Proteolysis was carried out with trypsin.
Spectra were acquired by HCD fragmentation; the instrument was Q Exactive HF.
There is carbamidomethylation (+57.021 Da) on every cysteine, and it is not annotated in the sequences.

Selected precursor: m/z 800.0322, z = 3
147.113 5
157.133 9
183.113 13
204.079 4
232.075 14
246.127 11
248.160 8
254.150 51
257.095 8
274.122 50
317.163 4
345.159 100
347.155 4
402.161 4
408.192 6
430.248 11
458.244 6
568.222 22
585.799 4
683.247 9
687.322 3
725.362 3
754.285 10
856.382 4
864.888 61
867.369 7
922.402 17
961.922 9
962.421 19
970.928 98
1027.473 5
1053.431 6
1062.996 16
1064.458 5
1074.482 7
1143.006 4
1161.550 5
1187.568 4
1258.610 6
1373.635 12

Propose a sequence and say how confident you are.
1. LCAIPN[+0.9840]LRENYGELADCCTK 95%

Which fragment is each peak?
ion	m/z
b3	345.16
y16++	970.93
y14++	864.89
b2	274.12
y4	568.22
y16-NH3++	962.42
y15++	922.40
y18++	1063.00
int(CA)	232.08
a4	430.25
a2	246.13
y6	754.29
y5	683.25
y16-H2O++	961.92
y2	248.16
y7	867.37
b4	458.24
y3	408.19
y9	1053.43
y1	147.11
y17++	1027.47
a3	317.16
y19++	1143.01
int(CA-CO)	204.08
y14-NH3++	856.38
int(PN[+0.9840]LREN)	725.36

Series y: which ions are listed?
y1, y2, y3, y4, y5, y6, y7, y9, y14, y15, y16, y17, y18 and y19.

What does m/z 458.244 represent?
The signal at m/z 458.244 is annotated b4: the first 4 residues (LCAI), charge 1+.

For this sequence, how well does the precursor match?
The calculated m/z is 800.0327, so the error is -0.6 ppm.

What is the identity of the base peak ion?
The signal at m/z 345.159 is annotated b3: the first 3 residues (LCA), charge 1+.